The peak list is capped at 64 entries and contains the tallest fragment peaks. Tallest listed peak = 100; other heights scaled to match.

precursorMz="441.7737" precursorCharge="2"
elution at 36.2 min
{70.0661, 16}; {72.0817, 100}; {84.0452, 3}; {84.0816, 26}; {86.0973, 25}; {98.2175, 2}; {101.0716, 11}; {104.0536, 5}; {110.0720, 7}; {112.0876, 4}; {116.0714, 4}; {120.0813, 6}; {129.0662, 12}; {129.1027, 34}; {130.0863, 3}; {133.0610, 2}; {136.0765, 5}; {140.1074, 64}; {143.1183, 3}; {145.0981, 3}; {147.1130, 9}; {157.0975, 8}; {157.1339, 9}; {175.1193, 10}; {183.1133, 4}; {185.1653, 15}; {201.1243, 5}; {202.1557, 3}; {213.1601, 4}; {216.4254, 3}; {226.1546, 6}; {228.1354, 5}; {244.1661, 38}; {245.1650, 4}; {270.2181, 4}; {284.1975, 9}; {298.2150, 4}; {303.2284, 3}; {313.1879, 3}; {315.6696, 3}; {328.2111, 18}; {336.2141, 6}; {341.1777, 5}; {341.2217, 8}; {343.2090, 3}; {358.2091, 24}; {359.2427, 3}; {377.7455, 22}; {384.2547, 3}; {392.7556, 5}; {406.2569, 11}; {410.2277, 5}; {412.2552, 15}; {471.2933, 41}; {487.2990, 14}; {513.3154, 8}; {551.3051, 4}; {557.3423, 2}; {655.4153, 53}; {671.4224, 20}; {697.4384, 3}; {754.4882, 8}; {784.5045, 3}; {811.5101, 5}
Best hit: AGVK[Propionyl]INPK (90%)
Modified residues: propionylation on K4
Chemical formula: C40H71N11O11
Theoretical neutral mass: 881.5335 Da
Precursor error: -0.7 ppm
Matched intensity: 67%
Backbone bonds with an ion: 7 of 7
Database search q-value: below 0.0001
Observed mass: 881.533 Da
Assigned peaks: {"147.11": "y1", "244.17": "y2", "358.21": "y3", "471.29": "y4", "655.42": "y5", "328.21": "y5^2", "754.49": "y6", "377.75": "y6^2", "811.51": "y7", "406.26": "y7^2", "129.07": "b2", "228.14": "b3", "412.26": "b4", "129.10": "y1-18", "130.09": "y1-17", "226.15": "y2-18", "101.07": "a2", "157.10": "int(GV)", "270.22": "int(K[Propionyl]I-28)", "284.20": "int(VK[Propionyl])", "298.22": "int(K[Propionyl]I)", "341.22": "int(GVK[Propionyl])", "70.07": "imm. P", "72.08": "imm. V", "84.08": "imm. K-17", "86.10": "imm. L/I"}

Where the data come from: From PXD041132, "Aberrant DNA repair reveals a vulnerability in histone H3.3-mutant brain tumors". Source organism: Homo sapiens. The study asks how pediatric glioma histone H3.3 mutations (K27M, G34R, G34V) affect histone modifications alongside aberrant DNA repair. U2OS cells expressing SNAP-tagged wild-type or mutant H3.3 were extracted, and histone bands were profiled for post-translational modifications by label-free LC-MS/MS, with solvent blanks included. Sample details: strain: U2OS; material: cells (histone gel bands from total extract). Proteins were proteolysed with trypsin. MS2 spectra: HCD, acquired on Q Exactive HF.